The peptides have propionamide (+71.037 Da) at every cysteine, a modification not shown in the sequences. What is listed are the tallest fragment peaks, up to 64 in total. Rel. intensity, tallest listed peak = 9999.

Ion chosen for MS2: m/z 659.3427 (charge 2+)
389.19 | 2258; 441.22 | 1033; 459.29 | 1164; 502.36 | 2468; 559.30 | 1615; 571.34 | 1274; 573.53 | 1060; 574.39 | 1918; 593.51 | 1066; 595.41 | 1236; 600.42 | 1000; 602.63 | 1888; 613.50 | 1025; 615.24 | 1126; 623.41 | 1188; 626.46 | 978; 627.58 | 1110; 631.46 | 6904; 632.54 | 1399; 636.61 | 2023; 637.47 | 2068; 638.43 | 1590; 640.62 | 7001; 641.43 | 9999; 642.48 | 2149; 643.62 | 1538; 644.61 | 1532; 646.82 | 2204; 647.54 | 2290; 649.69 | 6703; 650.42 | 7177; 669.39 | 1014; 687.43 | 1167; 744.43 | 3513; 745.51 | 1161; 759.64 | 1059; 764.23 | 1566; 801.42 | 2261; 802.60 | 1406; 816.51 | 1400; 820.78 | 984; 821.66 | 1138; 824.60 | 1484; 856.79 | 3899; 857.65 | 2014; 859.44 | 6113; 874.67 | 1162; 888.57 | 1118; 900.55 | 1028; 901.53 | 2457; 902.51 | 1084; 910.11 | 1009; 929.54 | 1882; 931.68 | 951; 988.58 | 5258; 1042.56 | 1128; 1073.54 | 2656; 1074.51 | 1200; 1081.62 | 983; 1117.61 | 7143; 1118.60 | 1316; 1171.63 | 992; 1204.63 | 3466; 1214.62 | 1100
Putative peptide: LSEEDIEILEK - secure
Matched intensity: 43%
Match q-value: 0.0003
Organism: Clostridioides difficile
Residues the ladder does not order: none
Fragment assignments:
y3: 389.19
b4-18: 441.22
b4: 459.29
y4: 502.36
y9^2: 559.30
b5: 574.39
y5: 631.46
y5 iso1: 632.54
prec-18^2: 650.42
b6-18: 669.39
b6: 687.43
y6: 744.43
y6 iso1: 745.51
b7: 816.51
y7: 859.44
b8: 929.54
y8: 988.58
b9: 1042.56
y9: 1117.61
y9 iso1: 1118.60
b10: 1171.63
y10: 1204.63

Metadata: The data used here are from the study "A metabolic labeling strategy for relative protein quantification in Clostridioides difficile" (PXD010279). Derived from Clostridioides difficile 630. The sample: strain: 630Δerm; material: cells; extract: cytosolic protein fraction; medium: brain heart infusion (BHI) complex medium; time: late exponential phase; internal standard: 15N-labelled cells grown on 15N-CDCM. Proteins were proteolysed with trypsin. Recorded with CID fragmentation (instrument: LTQ Orbitrap Velos). Expect fragment mass errors of up to 0.5 m/z.